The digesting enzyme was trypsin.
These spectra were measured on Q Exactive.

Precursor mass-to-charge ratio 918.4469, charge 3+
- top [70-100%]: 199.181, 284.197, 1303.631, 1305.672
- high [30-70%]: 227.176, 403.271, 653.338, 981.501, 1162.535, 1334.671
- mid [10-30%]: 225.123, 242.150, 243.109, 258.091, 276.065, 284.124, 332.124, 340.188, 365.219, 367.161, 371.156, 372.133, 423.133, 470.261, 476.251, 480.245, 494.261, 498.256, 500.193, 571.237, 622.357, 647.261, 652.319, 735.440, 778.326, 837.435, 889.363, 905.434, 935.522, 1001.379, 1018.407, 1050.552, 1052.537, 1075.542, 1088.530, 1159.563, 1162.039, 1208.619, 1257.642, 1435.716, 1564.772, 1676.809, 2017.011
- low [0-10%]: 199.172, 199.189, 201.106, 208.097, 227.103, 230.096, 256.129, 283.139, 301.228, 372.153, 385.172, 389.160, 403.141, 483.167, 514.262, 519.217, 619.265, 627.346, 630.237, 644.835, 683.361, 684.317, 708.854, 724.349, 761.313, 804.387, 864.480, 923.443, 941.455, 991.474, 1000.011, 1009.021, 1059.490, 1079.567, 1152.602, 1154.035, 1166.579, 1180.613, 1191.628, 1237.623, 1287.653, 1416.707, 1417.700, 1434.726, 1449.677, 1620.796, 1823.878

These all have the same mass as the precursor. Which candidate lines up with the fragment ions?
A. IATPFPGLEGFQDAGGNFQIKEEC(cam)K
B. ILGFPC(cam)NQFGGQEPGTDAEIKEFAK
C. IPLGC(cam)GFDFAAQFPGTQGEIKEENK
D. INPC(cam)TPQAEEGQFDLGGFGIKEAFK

B fits best. Per candidate, the matched b and y ions number 2 for A, 15 for B, 0 for C and 5 for D.

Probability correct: 99%
Peaks accounted for: 199.181: a_2+ | 227.176: b_2+ | 243.109: internal-GGQ | 256.129: internal-PGT | 284.124: internal-EPG | 284.197: b_3+ | 365.219: y_3+ | 371.156: internal-PGTD | 372.133: internal-PC(cam)N | 372.153: internal-GGQE | 385.172: internal-EPGT | 403.141: internal-C(cam)NQ | 476.251: y_4-H2O+ | 494.261: y_4+ | 500.193: internal-PC(cam)NQ | 571.237: internal-PGTDAE | 622.357: y_5+ | 647.261: internal-PC(cam)NQF | 653.338: y_12++ | 708.854: y_13-H2O++ | 735.440: y_6+ | 864.480: y_7+ | 935.522: y_8+ | 1050.552: y_9+ | 1162.039: y_21++ | 1162.535: y_21++ isotope | 1208.619: y_11+ | 1287.653: y_12-H2O+ | 1305.672: y_12+ | 1416.707: y_13-H2O+ | 1417.700: y_13-H2O+ isotope | 1676.809: y_16+ | 1823.878: y_17+